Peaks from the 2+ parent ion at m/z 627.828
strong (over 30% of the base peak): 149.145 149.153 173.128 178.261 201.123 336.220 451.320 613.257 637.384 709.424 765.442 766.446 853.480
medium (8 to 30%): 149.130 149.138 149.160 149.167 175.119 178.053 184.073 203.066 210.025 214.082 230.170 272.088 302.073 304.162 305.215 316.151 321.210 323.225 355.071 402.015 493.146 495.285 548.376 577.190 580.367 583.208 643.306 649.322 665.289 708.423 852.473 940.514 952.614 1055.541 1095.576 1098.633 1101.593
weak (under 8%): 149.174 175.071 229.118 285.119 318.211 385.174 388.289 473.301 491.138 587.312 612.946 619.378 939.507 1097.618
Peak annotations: 451.320 -> y1 +K(+304.21), 580.367 -> y2 +E, 637.384 -> y3 +G, 708.423 -> y4 +A, 765.442 -> y5 +G, 852.473 -> y6 +S, 939.507 -> y7 +S, 201.123 -> b2 +SL, 316.151 -> b3 +D, 619.378 -> y3-H2O, 385.174 -> b4-H2O, 173.128 -> a2, 305.215 -> intact tag, 940.514 -> y7 iso1
Proposed peptide: SLDSSGAGEK(+304.21) (0.99)
Formula: C45[13C]7H88N12[15N]2O21
Backbone bonds with an ion: 8 of 9
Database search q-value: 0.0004
From protein: Bcl-2-like protein 13 (Bcl2l13, P59017)
Protein positions: 285-294
Taxon: Mus musculus
Measured neutral mass: 1253.641 Da
Residues the ladder does not order: S1-L2

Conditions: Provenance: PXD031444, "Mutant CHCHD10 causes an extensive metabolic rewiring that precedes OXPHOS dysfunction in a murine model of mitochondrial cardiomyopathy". The material is from Mus musculus. Sample conditions: material: heart. Digestion: trypsin. Measured on Orbitrap Fusion Lumos (HCD).